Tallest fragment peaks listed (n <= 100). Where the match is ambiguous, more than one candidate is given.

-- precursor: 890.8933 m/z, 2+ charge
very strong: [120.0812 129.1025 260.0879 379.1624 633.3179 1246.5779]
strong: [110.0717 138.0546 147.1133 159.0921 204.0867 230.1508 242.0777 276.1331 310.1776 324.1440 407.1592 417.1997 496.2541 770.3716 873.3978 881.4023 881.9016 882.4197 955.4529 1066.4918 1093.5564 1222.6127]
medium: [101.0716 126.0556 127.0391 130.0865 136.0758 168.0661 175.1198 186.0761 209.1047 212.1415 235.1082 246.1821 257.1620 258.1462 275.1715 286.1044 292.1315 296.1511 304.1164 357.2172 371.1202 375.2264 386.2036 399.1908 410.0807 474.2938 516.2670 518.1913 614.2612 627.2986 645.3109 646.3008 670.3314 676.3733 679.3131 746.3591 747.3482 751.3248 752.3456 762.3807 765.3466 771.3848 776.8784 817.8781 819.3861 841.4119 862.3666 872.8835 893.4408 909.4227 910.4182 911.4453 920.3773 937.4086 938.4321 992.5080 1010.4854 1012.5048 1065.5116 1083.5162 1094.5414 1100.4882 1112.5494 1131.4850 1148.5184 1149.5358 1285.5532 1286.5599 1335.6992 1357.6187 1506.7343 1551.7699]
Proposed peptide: GSDFQYQNAHHWYK (secure)
Mods: none | Intensity explained: 45% | Cleavages seen: 11 of 13 | Protein match: alpha-mannosidase (DPMN_035724, A0A9D4M9P2) | Position in protein: 610-623 | Neutral mass: 1779.772 Da | Residues whose order the peaks leave open: G1-D3
Peak annotations: 147.1133 -> y1 +K; 310.1776 -> y2 +Y; 496.2541 -> y3 +W; 633.3179 -> y4 +H; 770.3716 -> y5 +H; 841.4119 -> y6 +A; 955.4529 -> y7 +N; 1083.5162 -> y8 +Q; 1246.5779 -> y9 +Y; 260.0879 -> b3 +GSD; 407.1592 -> b4 +F; 1285.5532 -> b11; 129.1025 -> y1-H2O; 130.0865 -> y1-NH3; 938.4321 -> y7-NH3; 1066.4918 -> y8-NH3; 1357.6187 -> y10-NH3; 679.3131 -> y10-NH3++; 242.0777 -> b3-H2O; 518.1913 -> b5-NH3; 379.1624 -> a4; 881.9016 -> p-H2O++; 101.0716 -> Imm-Q; 110.0717 -> Imm-H; 120.0812 -> Imm-F; 136.0758 -> Imm-Y; 159.0921 -> Imm-W; 1286.5599 -> b11 iso1

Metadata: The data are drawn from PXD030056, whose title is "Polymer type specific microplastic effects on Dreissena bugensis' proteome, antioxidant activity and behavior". Organism(s): Dreissena rostriformis bugensis. Experimental condition: material: digestive gland. The enzyme used for digestion was trypsin. MS used: Q Exactive HF-X.